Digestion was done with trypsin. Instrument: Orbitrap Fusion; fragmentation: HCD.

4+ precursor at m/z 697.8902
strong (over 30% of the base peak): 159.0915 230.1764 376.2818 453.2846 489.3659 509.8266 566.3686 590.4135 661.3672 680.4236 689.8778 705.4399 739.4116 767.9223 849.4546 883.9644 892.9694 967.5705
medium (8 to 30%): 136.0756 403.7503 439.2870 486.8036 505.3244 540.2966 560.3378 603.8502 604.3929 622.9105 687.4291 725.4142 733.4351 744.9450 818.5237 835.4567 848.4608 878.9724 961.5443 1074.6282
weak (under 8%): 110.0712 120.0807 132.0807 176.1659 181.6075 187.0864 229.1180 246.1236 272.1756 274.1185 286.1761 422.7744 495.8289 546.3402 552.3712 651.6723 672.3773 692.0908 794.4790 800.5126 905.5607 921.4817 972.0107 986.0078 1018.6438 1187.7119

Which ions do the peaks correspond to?
376.28 y1 +K(tmt) | 489.37 y2 +L | 590.41 y3 +T | 705.44 y4 +D | 818.52 y5 +I | 422.77 b3++ +(tmt)-QK(tmt)E | 486.80 b4++ +Q | 560.34 b5++ +F | 603.85 b6++ +S | 661.37 b7++ +D | 689.88 b8++ +G | 739.41 b9++ +V | 767.92 b10++ +G | 849.45 b11++ +Y | 892.97 b12++ +S | 986.01 b13++ +W | 687.43 y4-H2O | 800.51 y5-H2O | 1074.63 y7-NH3 | 725.41 y11-H2O++ | 883.96 b12-H2O++ | 229.12 ID internal | 246.12 SW-CO internal | 274.12 SW internal | 120.08 imm(F) | 136.08 imm(Y) | 159.09 imm(W)

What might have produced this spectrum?
#1 (tmt)-QK(tmt)EQFSDGVGYSWIDTLK(tmt) [99%]

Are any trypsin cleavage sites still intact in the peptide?
missed=1; after K2.